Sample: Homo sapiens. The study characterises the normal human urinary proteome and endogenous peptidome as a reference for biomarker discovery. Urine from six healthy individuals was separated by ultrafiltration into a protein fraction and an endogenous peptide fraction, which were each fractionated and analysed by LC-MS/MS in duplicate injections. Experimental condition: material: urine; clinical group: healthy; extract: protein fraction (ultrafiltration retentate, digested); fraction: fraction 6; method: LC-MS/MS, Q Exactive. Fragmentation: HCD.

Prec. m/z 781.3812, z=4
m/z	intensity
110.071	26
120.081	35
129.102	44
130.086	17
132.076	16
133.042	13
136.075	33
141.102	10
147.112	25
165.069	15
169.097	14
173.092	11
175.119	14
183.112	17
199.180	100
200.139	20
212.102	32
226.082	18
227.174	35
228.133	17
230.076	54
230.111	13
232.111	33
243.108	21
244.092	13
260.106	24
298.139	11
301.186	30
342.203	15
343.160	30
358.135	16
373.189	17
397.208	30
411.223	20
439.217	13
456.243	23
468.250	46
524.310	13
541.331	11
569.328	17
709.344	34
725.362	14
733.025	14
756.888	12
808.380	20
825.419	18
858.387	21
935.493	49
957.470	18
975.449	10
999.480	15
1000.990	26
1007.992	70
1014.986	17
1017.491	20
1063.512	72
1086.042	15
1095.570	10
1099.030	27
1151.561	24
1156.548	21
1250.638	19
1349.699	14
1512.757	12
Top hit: LLDNLNQDAPDTYHYVVSEPLGRN(+0.98)SYK
Assignment confidence: 0.99
Modifications: deamidation on N24; Elemental formula: C138H208N36O47; Theoretical neutral mass: 3121.4993 Da; Mass error: -1.1 ppm; Matched intensity: 65%; Backbone bonds with an ion: 18 of 26; From protein: Deoxyribonuclease-1 (DNASE1, P24855); Location: 73-99; Organism: Homo sapiens
Annotated peaks: 199.180 a2, 1063.512 y18(2+), 230.076 int DN, 935.493 y8, 468.250 y8(2+), 129.102 y1-H2O, 227.174 b2, 709.344 y18(3+), 136.075 Imm-Y, 343.160 int LDN, 397.208 y3, 1099.030 y19(2+), 110.071 Imm-H, 147.112 y1, 1151.561 y10, 456.243 b4, 243.108 int NQ, 1156.548 y20(2+), 200.139 int NL-CO, 1250.638 y11, 825.419 y14(2+), 957.470 y16(2+), 228.133 int NL, 569.328 b5, 130.086 y1-NH3, 1014.986 y17(2+), 358.135 int NQD, 342.203 b3, 733.025 y19(3+), 725.362 y6, 169.097 int AP, 1349.699 y12, 439.217 b4-NH3, 244.092 int QD, 756.888 y13(2+), 1512.757 y13, 541.331 a5, 141.102 int AP-CO